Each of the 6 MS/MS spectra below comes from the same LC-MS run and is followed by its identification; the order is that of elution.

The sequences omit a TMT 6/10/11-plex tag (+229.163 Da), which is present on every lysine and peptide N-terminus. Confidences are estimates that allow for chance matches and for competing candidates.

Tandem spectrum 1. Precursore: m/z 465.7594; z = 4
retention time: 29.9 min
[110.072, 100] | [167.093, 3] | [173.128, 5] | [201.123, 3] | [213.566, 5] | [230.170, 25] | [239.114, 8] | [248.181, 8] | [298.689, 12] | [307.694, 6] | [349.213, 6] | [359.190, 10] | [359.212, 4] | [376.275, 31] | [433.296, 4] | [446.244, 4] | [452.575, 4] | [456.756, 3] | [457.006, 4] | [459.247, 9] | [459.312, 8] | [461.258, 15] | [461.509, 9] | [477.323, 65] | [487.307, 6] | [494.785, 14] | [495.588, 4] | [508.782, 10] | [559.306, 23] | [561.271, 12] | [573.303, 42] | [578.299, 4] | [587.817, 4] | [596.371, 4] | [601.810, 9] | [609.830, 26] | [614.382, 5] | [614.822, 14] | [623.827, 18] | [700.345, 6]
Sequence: ESDRVTVETHTK, probability 0.99
Elemental formula: C73[13C]8H136N20[15N]2O27; Source protein: Titin (TTN, A0A5F5PKC5); Position in protein: 30671-30682; Taxon: Equus caballus; Measured neutral mass: 1859.008 Da; Order not fixed by the main ion series: V5-T6
Explained peaks: 376.275 is y1, 477.323 is y2, 614.382 is y3, 307.694 is y3(2+), 359.212 is b1, 446.244 is b2, 561.271 is b3, 359.190 is b4(2+), 459.247 is b6(2+), 508.782 is b7(2+), 573.303 is b8(2+), 623.827 is b9(2+), 495.588 is b11(3+), 459.312 is y2-H2O, 596.371 is y3-H2O, 298.689 is y3-H2O(2+), 349.213 is y4-H2O(2+), 700.345 is b4-NH3, 614.822 is b9-H2O(2+), 461.258 is p-H2O(4+), 461.509 is p-NH3(4+), 173.128 is VT-CO internal, 201.123 is VT internal, 239.114 is TH internal, 110.072 is H immonium, 230.170 is cleaved tag

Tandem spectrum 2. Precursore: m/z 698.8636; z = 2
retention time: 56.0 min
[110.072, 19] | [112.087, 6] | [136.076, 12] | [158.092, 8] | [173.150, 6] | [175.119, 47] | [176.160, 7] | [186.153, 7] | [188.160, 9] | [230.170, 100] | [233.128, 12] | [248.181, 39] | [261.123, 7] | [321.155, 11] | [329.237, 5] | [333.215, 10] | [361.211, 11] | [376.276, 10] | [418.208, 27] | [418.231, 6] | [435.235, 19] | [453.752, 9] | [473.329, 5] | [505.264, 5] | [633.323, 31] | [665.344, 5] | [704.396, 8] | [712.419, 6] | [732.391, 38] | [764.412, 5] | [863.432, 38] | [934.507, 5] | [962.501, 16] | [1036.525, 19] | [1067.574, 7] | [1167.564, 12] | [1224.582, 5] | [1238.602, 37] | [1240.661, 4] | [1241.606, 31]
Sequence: MGSQVMVPYR, probability 0.99
Elemental formula: C58[13C]4H102N15[15N]O16S2; Source protein: NADH dehydrogenase [ubiquinone] 1 alpha subcomplex subunit 9, mitochondrial (NDUFA9, A0A9L0TKG6); Position in protein: 92-101; Taxon: Equus caballus; Measured neutral mass: 1395.713 Da; Order not fixed by the main ion series: P8-Y9
Explained peaks: 175.119 is y1, 435.235 is y3, 665.344 is y5, 764.412 is y6, 1036.525 is y9, 361.211 is b1, 418.231 is b2, 505.264 is b3, 633.323 is b4, 732.391 is b5, 863.432 is b6, 962.501 is b7, 158.092 is y1-NH3, 321.155 is y2-NH3, 418.208 is y3-NH3, 333.215 is a1, 704.396 is a5, 934.507 is a7, 233.128 is PY-CO internal, 261.123 is PY internal, 112.087 is R-NH3 immonium, 136.076 is Y immonium, 230.170 is cleaved tag

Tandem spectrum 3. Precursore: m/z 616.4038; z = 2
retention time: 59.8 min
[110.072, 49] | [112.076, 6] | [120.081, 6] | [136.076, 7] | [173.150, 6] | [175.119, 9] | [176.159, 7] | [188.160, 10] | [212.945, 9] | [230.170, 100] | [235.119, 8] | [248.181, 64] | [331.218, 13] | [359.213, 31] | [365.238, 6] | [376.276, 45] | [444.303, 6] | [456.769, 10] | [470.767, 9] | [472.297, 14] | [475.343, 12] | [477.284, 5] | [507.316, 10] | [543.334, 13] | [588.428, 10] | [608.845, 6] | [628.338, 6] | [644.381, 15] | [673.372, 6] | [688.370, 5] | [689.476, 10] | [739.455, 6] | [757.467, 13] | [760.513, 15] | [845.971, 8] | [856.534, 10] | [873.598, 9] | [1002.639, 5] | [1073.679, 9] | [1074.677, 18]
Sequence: EIATLVK, probability 0.99
Elemental formula: C51[13C]8H104N10[15N]2O15; Source protein: Aspartate aminotransferase, mitochondrial (GOT2, P08907); Position in protein: 199-205; Taxon: Equus caballus; Measured neutral mass: 1230.793 Da; Order not fixed by the main ion series: none
Explained peaks: 376.276 is y1, 475.343 is y2, 588.428 is y3, 689.476 is y4, 760.513 is y5, 873.598 is y6, 359.213 is b1, 472.297 is b2, 543.334 is b3, 644.381 is b4, 757.467 is b5, 856.534 is b6, 739.455 is b5-H2O, 331.218 is a1, 444.303 is a2, 230.170 is cleaved tag

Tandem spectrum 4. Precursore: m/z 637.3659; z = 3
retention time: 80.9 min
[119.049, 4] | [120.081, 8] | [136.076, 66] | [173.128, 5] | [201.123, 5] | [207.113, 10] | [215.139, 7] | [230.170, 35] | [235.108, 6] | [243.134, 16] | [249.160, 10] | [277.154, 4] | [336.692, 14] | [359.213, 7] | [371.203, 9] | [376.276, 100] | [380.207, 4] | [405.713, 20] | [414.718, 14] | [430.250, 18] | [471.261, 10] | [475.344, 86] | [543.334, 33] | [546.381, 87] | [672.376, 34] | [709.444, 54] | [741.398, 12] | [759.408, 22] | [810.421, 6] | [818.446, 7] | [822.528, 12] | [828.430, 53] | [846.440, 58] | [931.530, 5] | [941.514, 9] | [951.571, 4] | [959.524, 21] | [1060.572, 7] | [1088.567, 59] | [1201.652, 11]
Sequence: EALESSLELYAVK, probability 0.99
Elemental formula: C81[13C]8H146N16[15N]2O27; Source protein: Titin (TTN, A0A5F5PKC5); Position in protein: 4116-4128; Taxon: Equus caballus; Measured neutral mass: 1909.076 Da; Order not fixed by the main ion series: none
Explained peaks: 376.276 is y1, 475.344 is y2, 546.381 is y3, 709.444 is y4, 822.528 is y5, 951.571 is y6, 359.213 is b1, 430.250 is b2, 543.334 is b3, 672.376 is b4, 759.408 is b5, 846.440 is b6, 959.524 is b7, 1088.567 is b8, 1201.652 is b9, 741.398 is b5-H2O, 828.430 is b6-H2O, 941.514 is b7-H2O, 818.446 is a6, 931.530 is a7, 1060.572 is a8, 173.128 is SL-CO internal, 201.123 is SL internal, 207.113 is YA-CO internal, 215.139 is LE-CO internal, 235.108 is YA internal, 243.134 is LE internal, 249.160 is LY-CO internal, 277.154 is LY internal, 136.076 is Y immonium, 230.170 is cleaved tag

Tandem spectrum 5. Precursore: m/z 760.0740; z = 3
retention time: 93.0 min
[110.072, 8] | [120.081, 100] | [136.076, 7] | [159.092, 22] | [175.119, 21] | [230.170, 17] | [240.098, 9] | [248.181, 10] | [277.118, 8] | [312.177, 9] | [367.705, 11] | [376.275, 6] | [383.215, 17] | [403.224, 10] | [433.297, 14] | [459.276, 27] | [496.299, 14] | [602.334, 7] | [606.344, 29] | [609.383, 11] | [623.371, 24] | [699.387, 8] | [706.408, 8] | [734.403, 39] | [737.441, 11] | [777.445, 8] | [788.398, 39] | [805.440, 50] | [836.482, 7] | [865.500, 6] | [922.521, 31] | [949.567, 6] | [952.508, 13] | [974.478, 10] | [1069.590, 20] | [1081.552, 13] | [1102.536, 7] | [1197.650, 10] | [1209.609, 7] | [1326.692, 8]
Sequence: AGTFQAFEQFGQQLLAHR, probability 0.90
Elemental formula: C101[13C]4H157N28[15N]O28; Source protein: Spectrin alpha chain, non-erythrocytic 1 (SPTAN1, A0A3Q2LB26); Position in protein: 1392-1409; Taxon: Equus caballus; Measured neutral mass: 2277.200 Da; Order not fixed by the main ion series: A1-T3
Explained peaks: 175.119 is y1, 312.177 is y2, 383.215 is y3, 496.299 is y4, 609.383 is y5, 737.441 is y6, 865.500 is y7, 922.521 is y8, 1069.590 is y9, 1197.650 is y10, 1326.692 is y11, 459.276 is b3, 606.344 is b4, 734.403 is b5, 805.440 is b6, 952.508 is b7, 1081.552 is b8, 1209.609 is b9, 706.408 is a5, 777.445 is a6, 277.118 is FE internal, 110.072 is H immonium, 120.081 is F immonium, 230.170 is cleaved tag

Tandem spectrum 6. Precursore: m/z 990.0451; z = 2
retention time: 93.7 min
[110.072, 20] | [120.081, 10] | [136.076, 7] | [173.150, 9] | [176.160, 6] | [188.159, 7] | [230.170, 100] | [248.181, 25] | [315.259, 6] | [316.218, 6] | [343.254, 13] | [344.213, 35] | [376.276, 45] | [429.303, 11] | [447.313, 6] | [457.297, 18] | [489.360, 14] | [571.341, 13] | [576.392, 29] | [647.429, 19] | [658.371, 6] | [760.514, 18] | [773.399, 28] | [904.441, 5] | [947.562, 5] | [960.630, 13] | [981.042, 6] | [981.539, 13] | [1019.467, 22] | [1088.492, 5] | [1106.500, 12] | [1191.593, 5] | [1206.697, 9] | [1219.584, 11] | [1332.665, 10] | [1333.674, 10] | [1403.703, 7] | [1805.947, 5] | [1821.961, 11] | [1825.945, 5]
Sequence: NLNSDMDSILASLK, probability 0.99
Elemental formula: C79[13C]8H149N19[15N]2O28S; Measured neutral mass: 1978.076 Da; Order not fixed by the main ion series: none
Explained peaks: 376.276 is y1, 489.360 is y2, 576.392 is y3, 647.429 is y4, 760.514 is y5, 960.630 is y7, 1206.697 is y9, 344.213 is b1, 457.297 is b2, 571.341 is b3, 658.371 is b4, 773.399 is b5, 904.441 is b6, 1019.467 is b7, 1106.500 is b8, 1219.584 is b9, 1332.665 is b10, 1403.703 is b11, 1088.492 is b8-H2O, 316.218 is a1, 429.303 is a2, 1191.593 is a9, 981.042 is p-H2O(2+), 981.539 is p-NH3(2+), 230.170 is cleaved tag, 1333.674 is b10 iso1

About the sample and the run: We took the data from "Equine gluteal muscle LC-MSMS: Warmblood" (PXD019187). Sample: Equus caballus. Conditions of this sample: strain: Warmblood; material: gluteus medius muscle; mixed groups: myofibrillar myopathy and control horses in one TMT10 set; extract: RIPA buffer protein extract, tryptic peptides. Digestion enzyme: trypsin. The experiment used Q Exactive HF as its mass spectrometer.